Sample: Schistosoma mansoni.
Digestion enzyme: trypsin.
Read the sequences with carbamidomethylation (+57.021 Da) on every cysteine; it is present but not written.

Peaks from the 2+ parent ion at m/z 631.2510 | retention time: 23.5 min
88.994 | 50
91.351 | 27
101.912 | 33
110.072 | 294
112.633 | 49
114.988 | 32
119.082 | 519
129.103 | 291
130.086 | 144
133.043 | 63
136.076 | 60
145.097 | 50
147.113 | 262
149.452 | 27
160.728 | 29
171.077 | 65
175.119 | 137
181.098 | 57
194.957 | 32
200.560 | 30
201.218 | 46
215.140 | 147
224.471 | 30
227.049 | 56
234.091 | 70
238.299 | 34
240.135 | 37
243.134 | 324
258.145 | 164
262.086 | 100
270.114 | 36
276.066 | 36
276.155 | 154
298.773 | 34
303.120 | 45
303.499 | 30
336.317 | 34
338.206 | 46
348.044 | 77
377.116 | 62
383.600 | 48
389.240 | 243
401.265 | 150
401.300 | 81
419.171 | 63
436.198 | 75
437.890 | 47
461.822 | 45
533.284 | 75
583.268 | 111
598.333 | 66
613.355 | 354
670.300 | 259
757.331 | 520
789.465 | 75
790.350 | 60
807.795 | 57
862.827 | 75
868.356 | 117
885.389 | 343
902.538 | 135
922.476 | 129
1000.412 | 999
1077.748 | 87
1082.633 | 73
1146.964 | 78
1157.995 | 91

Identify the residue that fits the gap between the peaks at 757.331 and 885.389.
Between the peaks lies a gap of 128.058, matching glutamine (Q), for which the residue mass is 128.059.

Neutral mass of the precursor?
Computed: 1260.487 Da. Method: (m/z − 1.00728) × 2.

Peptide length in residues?
The peptide is 10 residues long.

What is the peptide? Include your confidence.
TCDQSSFCTR (99%)

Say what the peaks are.
1000.412 → y8
757.331 → y6
885.389 → y7
670.300 → y5
175.119 → y1
868.356 → y7-NH3
583.268 → y4
262.086 → b2
436.198 → y3
234.091 → a2
419.171 → y3-NH3
133.043 → Imm-C(cam)
377.116 → b3

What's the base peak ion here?
The peak at m/z 1000.412 comes from y8, that is, the last 8 residues (DQSSFCTR), charge 1+.

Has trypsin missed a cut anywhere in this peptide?
None.